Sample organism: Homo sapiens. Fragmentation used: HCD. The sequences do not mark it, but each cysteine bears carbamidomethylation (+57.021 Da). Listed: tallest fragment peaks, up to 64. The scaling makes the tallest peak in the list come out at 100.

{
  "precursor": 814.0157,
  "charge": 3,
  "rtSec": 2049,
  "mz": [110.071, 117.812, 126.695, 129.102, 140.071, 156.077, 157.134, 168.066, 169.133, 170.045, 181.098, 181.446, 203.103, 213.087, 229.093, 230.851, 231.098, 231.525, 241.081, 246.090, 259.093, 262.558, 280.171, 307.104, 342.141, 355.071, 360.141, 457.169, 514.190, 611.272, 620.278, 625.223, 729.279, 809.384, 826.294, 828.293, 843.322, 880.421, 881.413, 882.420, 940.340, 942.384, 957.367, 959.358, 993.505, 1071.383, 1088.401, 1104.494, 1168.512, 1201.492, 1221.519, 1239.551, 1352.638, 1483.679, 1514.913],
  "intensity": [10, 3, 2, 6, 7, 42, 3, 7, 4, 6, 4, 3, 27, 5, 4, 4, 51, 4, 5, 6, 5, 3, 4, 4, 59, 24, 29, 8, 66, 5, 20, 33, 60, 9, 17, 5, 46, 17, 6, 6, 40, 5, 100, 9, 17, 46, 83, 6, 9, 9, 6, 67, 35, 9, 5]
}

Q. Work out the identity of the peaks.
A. y1 at 156.077; y3 at 342.141; y4 at 457.169; y5 at 514.190; y7 at 729.279; y8 at 843.322; y9 at 957.367; y10 at 1088.401; y11 at 1201.492; b2 at 231.098; b3 at 360.141; b11 at 1168.512; b12 at 1239.551; b12^2 at 620.278; b13 at 1352.638; b14 at 1483.679; y6-NH3 at 625.223; y8-NH3 at 826.294; y9-NH3 at 940.340; y10-NH3 at 1071.383; b2-H2O at 213.087; b12-H2O^2 at 611.272; a2 at 203.103; internal NN at 229.093; internal EE-H2O at 241.081; internal MN at 246.090; internal EE at 259.093; immonium H at 110.071

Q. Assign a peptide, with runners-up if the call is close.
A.
#1 TEEPTVHSSEAAIMNNSQGDGEH [high, 99%]